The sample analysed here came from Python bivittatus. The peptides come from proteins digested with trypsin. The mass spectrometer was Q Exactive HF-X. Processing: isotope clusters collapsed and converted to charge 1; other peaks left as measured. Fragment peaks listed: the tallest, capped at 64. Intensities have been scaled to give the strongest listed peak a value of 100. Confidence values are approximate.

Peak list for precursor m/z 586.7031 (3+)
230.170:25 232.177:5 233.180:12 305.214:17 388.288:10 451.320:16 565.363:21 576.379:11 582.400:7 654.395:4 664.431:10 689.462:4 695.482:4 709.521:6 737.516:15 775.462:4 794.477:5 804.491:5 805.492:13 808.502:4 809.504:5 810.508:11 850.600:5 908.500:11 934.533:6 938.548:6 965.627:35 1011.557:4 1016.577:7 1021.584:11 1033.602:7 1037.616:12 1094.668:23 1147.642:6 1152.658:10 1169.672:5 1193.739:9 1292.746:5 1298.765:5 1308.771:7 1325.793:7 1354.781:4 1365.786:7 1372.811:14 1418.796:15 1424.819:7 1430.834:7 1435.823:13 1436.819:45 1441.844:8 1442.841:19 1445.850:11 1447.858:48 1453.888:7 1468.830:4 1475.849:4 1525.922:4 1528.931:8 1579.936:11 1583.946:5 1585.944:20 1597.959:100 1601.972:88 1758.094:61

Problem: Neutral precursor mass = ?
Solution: Applying (m/z − 1.00728) × 3 yields 1757.087 Da.

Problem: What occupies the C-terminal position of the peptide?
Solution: Lysine (K)

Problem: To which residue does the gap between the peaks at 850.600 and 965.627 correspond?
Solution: The peaks are 115.027 apart, matching aspartate (D) with residue mass 115.027.

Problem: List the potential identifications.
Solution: (+304.21)-K(+304.21)IDEVNK(+304.21)
How sure: 99%

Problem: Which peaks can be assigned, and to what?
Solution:
1758.094 parent
965.627 b3
1094.668 b4
565.363 y2
305.214 tag ion
451.320 y1
737.516 b1
1021.584 y6
908.500 y5
664.431 y3
1193.739 b5
709.521 a1
850.600 b2
775.462 y4-H2O
654.395 b6++